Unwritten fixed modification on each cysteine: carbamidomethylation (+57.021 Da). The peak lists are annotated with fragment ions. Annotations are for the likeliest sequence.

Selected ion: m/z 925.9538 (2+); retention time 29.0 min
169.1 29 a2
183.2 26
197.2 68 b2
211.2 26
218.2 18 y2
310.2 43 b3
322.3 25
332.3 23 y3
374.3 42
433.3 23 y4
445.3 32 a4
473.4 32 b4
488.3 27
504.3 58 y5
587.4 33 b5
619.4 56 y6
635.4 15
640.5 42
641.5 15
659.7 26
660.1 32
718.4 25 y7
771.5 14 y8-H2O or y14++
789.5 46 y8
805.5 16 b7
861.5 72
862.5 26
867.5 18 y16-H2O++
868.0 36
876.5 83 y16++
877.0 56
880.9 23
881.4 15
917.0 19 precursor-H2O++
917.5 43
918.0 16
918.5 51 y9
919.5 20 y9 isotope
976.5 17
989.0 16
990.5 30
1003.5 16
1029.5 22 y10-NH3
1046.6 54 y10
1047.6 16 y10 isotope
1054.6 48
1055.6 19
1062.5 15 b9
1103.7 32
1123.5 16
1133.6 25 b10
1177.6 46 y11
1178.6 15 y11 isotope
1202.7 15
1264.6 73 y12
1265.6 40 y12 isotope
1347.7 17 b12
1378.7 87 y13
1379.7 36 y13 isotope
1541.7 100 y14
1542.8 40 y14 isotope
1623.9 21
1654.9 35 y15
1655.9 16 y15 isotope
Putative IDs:
#1 VPIYNSMQEAVDATNAK (0.99)
Molecular formula: C79H127N21O28S; Calculated monoisotopic mass: 1849.8880 Da; Precursor error: +2.7 ppm; Matched intensity: 63%; Backbone bonds with an ion: 15 of 16; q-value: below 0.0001; Taxon: Nitrosopumilus maritimus

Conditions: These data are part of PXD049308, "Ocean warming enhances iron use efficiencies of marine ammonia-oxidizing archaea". The sample derives from Nitrosopumilus maritimus SCM1. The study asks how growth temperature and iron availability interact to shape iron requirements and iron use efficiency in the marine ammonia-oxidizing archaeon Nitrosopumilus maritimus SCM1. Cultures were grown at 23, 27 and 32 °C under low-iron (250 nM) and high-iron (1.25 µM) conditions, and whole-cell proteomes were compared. Recorded for this sample: strain: SCM1; material: whole cells; medium: trace metal clean medium with 1 mM ammonia. Digestion of the proteins employed trypsin. Instrument of acquisition: Orbitrap Fusion. Fragment tolerance: 0.5 m/z.